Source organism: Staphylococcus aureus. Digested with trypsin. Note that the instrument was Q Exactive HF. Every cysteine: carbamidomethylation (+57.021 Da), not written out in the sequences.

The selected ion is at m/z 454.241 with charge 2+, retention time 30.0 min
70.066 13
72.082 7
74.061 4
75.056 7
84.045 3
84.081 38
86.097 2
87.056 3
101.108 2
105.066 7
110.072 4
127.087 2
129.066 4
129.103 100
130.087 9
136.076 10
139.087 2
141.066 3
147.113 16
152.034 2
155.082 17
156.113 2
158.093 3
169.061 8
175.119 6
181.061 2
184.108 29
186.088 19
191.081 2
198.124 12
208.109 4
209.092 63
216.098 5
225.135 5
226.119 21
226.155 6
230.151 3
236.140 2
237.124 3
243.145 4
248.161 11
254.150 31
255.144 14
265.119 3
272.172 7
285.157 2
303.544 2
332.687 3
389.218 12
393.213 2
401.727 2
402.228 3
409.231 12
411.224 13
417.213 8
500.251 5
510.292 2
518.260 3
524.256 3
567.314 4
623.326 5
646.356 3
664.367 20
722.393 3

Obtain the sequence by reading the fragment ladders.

The precursor's neutral mass is 906.467 Da, given m/z 454.241 and charge 2+.

The y series is read from the C-terminus and starts from water plus a proton (19.018):
y1 175.119: +156.101 = R
y2 272.172: +97.053 = P
y3 409.231: +137.059 = H
y4 524.256: +115.025 = D
y5 623.326: +99.070 = V
y6 722.393: +99.067 = V
Beyond the last y ion, up to the whole peptide (MH+): 185.08 = a gap that fits A + N, or G + Q (order open)

b fragments, read from the N-terminus, starting with one proton (1.007):
b2 186.088: +185.081 = a gap that fits A + N, or G + Q (order open)
b3 285.157: +99.069 = V

Reading, N- to C-terminus: [gap 185.081]VVDHPR (unresolved stretches are given as masses).

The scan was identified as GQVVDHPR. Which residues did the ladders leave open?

185.081: GQ, 185.080 by calculation
The peptide's calculated mass is 906.467 Da.

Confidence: almost certain
Peak identities:
70.066 Imm-P
72.082 Imm-V
84.045 Imm-Q-NH3
110.072 Imm-H
158.093 a2
169.061 b2-NH3
175.119 y1
186.088 b2
255.144 y2-NH3
272.172 y2
285.157 b3
409.231 y3
417.213 y7-NH3++
524.256 y4
623.326 y5
722.393 y6